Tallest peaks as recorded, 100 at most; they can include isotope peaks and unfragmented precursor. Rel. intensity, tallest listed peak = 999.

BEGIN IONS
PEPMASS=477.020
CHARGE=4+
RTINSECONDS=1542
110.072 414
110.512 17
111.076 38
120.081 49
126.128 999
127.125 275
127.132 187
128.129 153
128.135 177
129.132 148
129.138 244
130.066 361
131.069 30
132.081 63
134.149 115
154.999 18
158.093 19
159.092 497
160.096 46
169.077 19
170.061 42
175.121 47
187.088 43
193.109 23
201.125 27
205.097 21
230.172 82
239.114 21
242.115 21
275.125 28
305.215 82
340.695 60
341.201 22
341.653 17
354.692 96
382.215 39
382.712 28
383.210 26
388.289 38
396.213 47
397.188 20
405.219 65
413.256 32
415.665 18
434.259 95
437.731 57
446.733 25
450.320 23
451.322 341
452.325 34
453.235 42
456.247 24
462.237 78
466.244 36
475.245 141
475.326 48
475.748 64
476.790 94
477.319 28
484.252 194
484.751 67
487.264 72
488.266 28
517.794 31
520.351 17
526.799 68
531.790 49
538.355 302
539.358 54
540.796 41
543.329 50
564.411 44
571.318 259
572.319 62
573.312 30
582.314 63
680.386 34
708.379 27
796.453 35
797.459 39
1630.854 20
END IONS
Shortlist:
* (tmtpro)-EHHTTGLTWSK(tmtpro), secure
PTMs: a TMTpro tag on the N-terminus and a TMTpro tag on K11; Chemical formula: C73[13C]14H135N19[15N]4O24; Backbone bonds with an ion: 8 of 10; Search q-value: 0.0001; Protein match: Adenylyl cyclase-associated protein 2 (Cap2, Q9CYT6); Residues: 201-211; Taxon: Mus musculus; Observed mass: 1904.051 Da
Peak annotations: {"110.07": "H immonium", "111.08": "H immonium isotope", "126.13": "tag reporter", "127.13": "tag reporter", "127.13": "tag reporter", "128.13": "tag reporter", "128.14": "tag reporter", "129.13": "tag reporter", "129.14": "tag reporter", "134.15": "tag reporter", "159.09": "W immonium", "160.10": "W immonium isotope", "239.11": "int HT", "275.13": "int HH", "305.22": "tag ion", "354.69": "b3++", "396.21": "b4-H2O++", "405.22": "b4++", "434.26": "b1", "446.73": "b5-H2O++", "451.32": "y1", "452.33": "y1 isotope", "475.25": "b6-H2O++", "475.75": "b6-H2O++ isotope", "484.25": "b6++", "484.75": "b6++ isotope", "531.79": "b7-H2O++", "538.36": "y2", "539.36": "y2 isotope", "540.80": "b7++", "543.33": "a2", "571.32": "b2", "572.32": "b2 isotope", "582.31": "b8-H2O++", "680.39": "a3", "708.38": "b3"}

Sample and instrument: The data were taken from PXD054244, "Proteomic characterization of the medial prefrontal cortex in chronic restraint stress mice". The specimen is from Mus musculus. The sample: material: medial prefrontal cortex. Digest: trypsin. MS instrument: Orbitrap Fusion Lumos.